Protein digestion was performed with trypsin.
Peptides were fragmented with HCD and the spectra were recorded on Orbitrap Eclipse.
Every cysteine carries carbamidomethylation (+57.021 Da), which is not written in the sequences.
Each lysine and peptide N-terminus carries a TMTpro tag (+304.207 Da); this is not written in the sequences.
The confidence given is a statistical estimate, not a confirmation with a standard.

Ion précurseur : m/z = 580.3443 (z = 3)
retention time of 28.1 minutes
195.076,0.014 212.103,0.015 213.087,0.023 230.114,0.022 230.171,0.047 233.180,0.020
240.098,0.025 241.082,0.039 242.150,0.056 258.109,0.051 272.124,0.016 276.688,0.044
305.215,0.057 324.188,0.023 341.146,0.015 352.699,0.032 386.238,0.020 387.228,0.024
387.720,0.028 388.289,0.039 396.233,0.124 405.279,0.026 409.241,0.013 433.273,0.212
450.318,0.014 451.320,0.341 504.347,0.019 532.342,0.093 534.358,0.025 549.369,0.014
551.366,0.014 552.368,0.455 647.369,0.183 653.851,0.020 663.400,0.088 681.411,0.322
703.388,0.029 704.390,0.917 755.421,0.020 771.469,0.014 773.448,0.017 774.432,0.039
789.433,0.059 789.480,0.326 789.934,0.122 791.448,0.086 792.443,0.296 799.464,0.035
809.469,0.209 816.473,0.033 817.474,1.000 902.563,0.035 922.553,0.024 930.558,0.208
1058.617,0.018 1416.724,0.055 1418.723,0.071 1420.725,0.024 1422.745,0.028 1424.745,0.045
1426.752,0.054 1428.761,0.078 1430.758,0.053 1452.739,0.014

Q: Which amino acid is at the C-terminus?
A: Lysine, K.

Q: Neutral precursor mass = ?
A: In daltons, 1738.011, from (m/z − 1.00728) × 3.

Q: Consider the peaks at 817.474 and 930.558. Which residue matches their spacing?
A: The observed gap, 113.084, agrees with the residue mass of leucine or isoleucine (L/I), 113.084.

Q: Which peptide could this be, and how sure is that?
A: QVDGLIQETK (99%)

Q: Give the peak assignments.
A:
  230.114 int(QE-28)
  240.098 int(QE-18)
  242.150 int(IQ)
  258.109 int(QE)
  272.124 int(VDG)
  276.688 y2^2
  305.215 tag ion
  396.233 y4-18^2
  405.279 a1
  433.273 b1
  451.320 y1
  504.347 a2
  532.342 b2
  534.358 y2-18
  552.368 y2
  647.369 b3
  663.400 y3-18
  681.411 y3
  704.390 b4
  789.480 a5
  792.443 y4-17
  799.464 b5-18
  809.469 y4
  817.474 b5
  902.563 a6
  922.553 y5
  930.558 b6
  1058.617 b7

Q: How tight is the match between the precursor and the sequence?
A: Theoretical m/z = 580.3447, thus error = -0.6 ppm.